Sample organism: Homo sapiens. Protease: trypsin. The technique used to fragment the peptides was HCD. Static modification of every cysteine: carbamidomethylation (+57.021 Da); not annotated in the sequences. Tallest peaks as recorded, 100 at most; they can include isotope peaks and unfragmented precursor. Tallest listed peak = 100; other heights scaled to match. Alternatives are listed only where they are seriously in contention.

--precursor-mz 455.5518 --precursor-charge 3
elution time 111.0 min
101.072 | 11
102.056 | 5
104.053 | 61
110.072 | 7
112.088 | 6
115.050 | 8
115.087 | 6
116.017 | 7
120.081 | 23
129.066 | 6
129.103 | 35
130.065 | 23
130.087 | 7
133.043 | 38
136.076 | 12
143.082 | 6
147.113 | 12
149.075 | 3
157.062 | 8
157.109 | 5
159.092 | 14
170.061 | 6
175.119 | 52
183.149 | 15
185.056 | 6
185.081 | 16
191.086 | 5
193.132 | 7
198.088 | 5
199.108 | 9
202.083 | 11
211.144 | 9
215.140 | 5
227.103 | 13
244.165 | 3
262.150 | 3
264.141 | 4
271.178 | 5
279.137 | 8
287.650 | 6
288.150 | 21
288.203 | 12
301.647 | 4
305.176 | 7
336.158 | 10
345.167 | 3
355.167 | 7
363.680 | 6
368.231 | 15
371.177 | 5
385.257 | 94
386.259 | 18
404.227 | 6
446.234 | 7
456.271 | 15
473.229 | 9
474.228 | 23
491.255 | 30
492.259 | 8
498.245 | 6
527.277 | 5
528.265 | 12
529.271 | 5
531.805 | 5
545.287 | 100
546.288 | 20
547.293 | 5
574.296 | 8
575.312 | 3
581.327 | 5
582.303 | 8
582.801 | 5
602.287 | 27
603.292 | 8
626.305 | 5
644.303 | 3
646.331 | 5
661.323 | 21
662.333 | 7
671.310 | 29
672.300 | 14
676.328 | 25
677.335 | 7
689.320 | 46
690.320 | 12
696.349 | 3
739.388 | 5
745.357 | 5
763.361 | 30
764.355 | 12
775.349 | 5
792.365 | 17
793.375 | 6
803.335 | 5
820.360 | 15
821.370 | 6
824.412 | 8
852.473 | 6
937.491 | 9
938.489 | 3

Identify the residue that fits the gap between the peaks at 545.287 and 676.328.
Measured gap 131.041 versus residue mass 131.040: a match to methionine (M).

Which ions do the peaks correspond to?
175.119 = y1 | 288.203 = y2 | 385.257 = y3 | 193.132 = y3 2+ | 545.287 = y4 | 676.328 = y5 | 763.361 = y6 | 288.150 = b2 | 474.228 = b3 | 602.287 = b4 | 301.647 = b4 2+ | 689.320 = b5 | 345.167 = b5 2+ | 820.360 = b6 | 157.109 = y1-H2O | 271.178 = y2-NH3 | 368.231 = y3-NH3 | 527.277 = y4-H2O | 528.265 = y4-NH3 | 745.357 = y6-H2O | 671.310 = b5-H2O | 672.300 = b5-NH3 | 336.158 = b5-H2O 2+ | 803.335 = b6-NH3 | 446.234 = a3 | 574.296 = a4 | 661.323 = a5 | 792.365 = a6 | 183.149 = int PL-CO | 211.144 = int PL | 371.177 = int CPL | 101.072 = Imm-Q | 104.053 = Imm-M | 112.088 = Imm-R-NH3 | 133.043 = Imm-C(cam) | 159.092 = Imm-W | 386.259 = y3 isotope | 529.271 = y4-NH3 isotope | 546.288 = y4 isotope | 547.293 = y4 2nd isotope | 603.292 = b4 isotope | 662.333 = a5 isotope | 677.335 = y5 isotope | 690.320 = b5 isotope | 793.375 = a6 isotope | 821.370 = b6 isotope

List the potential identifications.
RMWQSMCPLR, probability 99%

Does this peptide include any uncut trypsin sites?
1, on the C-terminal side of R1.

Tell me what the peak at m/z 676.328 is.
The ion y5 gives the peak at m/z 676.328; it corresponds to the last 5 residues (MCPLR), charge 1+.

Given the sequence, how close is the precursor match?
Calc. m/z 455.5510, error +1.8 ppm.